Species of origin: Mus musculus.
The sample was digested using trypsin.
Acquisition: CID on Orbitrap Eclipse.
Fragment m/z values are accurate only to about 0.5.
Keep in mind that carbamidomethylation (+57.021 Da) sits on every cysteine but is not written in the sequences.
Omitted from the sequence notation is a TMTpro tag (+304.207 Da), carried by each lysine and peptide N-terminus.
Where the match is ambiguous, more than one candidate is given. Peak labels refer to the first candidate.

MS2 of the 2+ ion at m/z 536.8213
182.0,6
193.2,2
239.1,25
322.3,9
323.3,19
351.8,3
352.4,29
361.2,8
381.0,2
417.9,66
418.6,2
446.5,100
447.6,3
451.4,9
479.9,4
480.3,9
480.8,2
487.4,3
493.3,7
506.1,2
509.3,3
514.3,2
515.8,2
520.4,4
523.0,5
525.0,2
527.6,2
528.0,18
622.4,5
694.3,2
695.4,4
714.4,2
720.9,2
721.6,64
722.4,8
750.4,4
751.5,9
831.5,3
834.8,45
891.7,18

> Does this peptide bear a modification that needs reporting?
No, none to report.

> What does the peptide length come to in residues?
It contains 7 residues.

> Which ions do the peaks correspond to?
239.1 y2 | 352.4 y3 | 451.4 y4 | 509.3 b2 | 622.4 b3 | 721.6 b4 | 834.8 b5 | 891.7 b6 | 528.0 precursor-H2O²⁺ | 722.4 b4 isotope

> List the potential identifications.
1. GFLVIGY 95%

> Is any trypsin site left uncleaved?
The peptide contains none.

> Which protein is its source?
Neurobeachin (Nbea, Q9EPN1), residues 540 to 546 (other genes whose proteins hold it: 2).